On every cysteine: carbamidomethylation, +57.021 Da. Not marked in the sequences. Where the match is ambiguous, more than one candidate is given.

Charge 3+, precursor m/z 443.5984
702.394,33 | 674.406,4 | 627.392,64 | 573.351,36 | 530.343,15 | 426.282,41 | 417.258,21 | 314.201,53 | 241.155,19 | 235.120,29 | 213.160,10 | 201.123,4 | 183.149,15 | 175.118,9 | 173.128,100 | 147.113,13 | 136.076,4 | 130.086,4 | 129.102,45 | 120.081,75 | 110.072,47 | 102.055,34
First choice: RGVLFEPLKNR [near certain]
Mods: none
Calculated monoisotopic mass: 1327.7725 Da
Precursor error: +0.7 ppm
Intensity explained: 58%
Cleavages seen: 6 of 10
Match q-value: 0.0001
Protein: Ornithine carbamoyltransferase (argF, Q88NX4)
Position in protein: 33-43
Protein's organism: Pseudomonas putida
Measured neutral mass: 1327.773 Da
Matched peaks:
702.394,33 (b6) | 674.406,4 (unassigned) | 627.392,64 (y5) | 573.351,36 (b5) | 530.343,15 (y4) | 426.282,41 (b4) | 417.258,21 (y3) | 314.201,53 (y5 2+) | 241.155,19 (unassigned) | 235.120,29 (unassigned) | 213.160,10 (internal VL) | 201.123,4 (unassigned) | 183.149,15 (unassigned) | 175.118,9 (y1) | 173.128,100 (unassigned) | 147.113,13 (unassigned) | 136.076,4 (unassigned) | 130.086,4 (unassigned) | 129.102,45 (unassigned) | 120.081,75 (imm F) | 110.072,47 (unassigned) | 102.055,34 (imm E)

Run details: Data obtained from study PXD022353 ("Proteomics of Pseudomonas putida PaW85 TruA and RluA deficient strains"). The sample material stems from Pseudomonas putida KT2440. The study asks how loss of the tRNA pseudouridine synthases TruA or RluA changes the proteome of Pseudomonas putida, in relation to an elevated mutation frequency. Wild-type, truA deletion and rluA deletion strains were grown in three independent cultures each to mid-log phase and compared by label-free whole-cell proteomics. Sample conditions: strain: PaW85 (KT2440 isogenic); material: whole cells; genotype: rluA deletion; medium: M9 glucose + casamino acids; time: mid-log phase. The protein sample was treated with trypsin for digestion. These spectra were measured on LTQ Orbitrap XL.